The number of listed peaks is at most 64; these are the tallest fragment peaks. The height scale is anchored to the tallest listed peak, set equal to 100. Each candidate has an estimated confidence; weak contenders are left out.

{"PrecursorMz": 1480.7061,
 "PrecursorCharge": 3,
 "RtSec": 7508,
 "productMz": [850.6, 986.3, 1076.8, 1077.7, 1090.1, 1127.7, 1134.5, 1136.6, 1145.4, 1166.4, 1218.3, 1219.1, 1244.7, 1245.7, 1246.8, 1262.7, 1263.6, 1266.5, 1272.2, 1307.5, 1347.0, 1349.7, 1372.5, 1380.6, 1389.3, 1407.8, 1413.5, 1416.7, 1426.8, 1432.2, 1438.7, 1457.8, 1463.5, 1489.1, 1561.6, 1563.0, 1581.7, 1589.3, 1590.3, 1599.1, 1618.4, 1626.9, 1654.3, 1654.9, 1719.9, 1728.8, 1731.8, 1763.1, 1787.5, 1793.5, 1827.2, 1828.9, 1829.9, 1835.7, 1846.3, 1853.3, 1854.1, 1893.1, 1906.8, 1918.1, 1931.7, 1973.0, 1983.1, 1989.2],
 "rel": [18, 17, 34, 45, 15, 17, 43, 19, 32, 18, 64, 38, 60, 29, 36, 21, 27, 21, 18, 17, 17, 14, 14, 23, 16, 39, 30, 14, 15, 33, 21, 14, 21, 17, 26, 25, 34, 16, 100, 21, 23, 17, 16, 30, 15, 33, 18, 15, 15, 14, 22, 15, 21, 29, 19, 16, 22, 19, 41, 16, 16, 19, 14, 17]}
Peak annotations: 850.6 -> y23 3+, 986.3 -> b8, 1076.8 -> y19 2+, 1134.5 -> y20 2+, 1145.4 -> b19 2+, 1218.3 -> y22 2+, 1262.7 -> b10, 1307.5 -> b22 2+, 1413.5 -> y25 2+, 1626.9 -> b28 2+, 1654.3 -> y29 2+, 1787.5 -> b31-H2O 2+, 1853.3 -> b32 2+, 1906.8 -> y33 2+
Ranked matches: {"ELKEEHGYFEPQQFENPAN(deam)PEVHELTTGPELLQQFEGK": "45%", "ELKEEHGYFEPQQFENPANPEVHELTTGPELLQQ(deam)FEGK": "10%", "ELKEEHGYFEPQQFENPANPEVHELTTGPELLQ(deam)QFEGK": "10%"}

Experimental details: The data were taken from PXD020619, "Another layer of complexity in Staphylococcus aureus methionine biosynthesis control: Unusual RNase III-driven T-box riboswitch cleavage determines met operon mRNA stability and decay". The material is from Staphylococcus aureus subsp. aureus str. Newman. The sample was digested using trypsin. MS2 fragmentation method: CID. Fragment tolerance: 0.5 m/z.